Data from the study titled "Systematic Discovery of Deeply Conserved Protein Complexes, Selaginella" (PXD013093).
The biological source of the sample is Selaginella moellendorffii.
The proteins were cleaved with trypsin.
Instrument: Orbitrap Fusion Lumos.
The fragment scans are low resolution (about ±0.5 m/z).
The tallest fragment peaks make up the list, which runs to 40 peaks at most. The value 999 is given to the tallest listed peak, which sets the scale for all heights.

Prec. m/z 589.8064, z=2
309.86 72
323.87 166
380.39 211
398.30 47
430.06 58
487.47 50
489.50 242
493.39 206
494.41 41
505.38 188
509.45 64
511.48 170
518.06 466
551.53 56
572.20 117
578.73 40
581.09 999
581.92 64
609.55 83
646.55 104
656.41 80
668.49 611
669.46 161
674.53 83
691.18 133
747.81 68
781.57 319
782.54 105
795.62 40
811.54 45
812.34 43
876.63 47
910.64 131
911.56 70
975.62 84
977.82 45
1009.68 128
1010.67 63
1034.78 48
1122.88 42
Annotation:
ion	m/z
y5	505.38
y6 +Y	668.49
y7 +L	781.57
y9 +PV	977.82
y9²⁺	489.50
y10 +G	1034.78
y10²⁺	518.06
b5	398.30
b6 +L	511.48
b7 +Y	674.53
b9 +SD	876.63
b10 +V	975.62
y5-H2O	487.47
b5-H2O	380.39
b6-H2O	493.39
b7-H2O	656.41
precursor-H2O²⁺	581.09
y6 iso1	669.46
y7 iso1	782.54
Likeliest peptide: GSGPVLYSDVGK - 99%
PTMs: none; Molecular formula: C52H83N13O18; Precursor error: +0.3 ppm; Matched intensity: 72%; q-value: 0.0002